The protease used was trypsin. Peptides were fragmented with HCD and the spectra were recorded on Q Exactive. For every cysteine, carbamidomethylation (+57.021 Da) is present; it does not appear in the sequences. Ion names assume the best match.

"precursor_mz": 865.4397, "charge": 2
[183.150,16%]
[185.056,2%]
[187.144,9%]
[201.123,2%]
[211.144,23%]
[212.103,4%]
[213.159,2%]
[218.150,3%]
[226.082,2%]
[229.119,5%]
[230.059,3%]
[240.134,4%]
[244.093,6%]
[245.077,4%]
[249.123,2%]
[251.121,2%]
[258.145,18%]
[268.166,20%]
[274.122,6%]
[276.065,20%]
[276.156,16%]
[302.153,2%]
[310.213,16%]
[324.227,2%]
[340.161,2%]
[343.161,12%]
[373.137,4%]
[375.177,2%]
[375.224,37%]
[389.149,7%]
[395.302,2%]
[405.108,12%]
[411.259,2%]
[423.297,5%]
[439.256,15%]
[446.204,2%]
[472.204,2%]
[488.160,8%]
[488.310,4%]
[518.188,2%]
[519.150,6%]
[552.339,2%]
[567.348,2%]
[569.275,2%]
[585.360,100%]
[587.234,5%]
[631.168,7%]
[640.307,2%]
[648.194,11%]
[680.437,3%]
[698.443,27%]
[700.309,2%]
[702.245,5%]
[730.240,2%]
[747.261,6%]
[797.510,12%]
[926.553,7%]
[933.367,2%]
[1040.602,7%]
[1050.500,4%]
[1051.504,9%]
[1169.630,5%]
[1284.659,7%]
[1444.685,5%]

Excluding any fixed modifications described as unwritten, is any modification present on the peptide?
No, none.

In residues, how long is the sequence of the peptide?
The peptide has 15 residues.

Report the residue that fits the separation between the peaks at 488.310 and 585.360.
Gap of 97.050 observed, consistent with residue mass 97.053 for proline (P).

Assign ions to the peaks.
276.156,y2
375.224,y3
488.310,y4
585.360,y5
698.443,y6
797.510,y7
926.553,y8
1040.602,y9
1169.630,y10
1284.659,y11
1444.685,y12
446.204,b4
933.367,b8
258.145,y2-H2O
567.348,y5-H2O
680.437,y6-H2O
268.166,b3-H2O
183.150,LP-CO internal
201.123,EV-CO internal
211.144,LP internal
213.159,VL internal
226.082,EN-H2O internal
229.119,EV internal
244.093,EN internal
245.077,DE internal
274.122,IC internal
276.065,CD internal
310.213,VLP internal
324.227,LPI internal
343.161,NEV internal
373.137,ENE internal
389.149,ICD internal
405.108,CDE internal
423.297,VLPI internal
439.256,EVLP internal
472.204,ENEV internal
488.160,DENE internal
518.188,ICDE internal
519.150,CDEN internal

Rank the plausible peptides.
ATICDENEVLPIVEK (0.99)

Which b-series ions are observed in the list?
b4 and b8.

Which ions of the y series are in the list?
y2, y3, y4, y5, y6, y7, y8, y9, y10, y11 and y12.

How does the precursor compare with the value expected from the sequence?
theoretical_mz=865.4375; error=+2.6 ppm.

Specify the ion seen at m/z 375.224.
m/z 375.224 is due to y3, that is, the last 3 residues (VEK), charge 1+.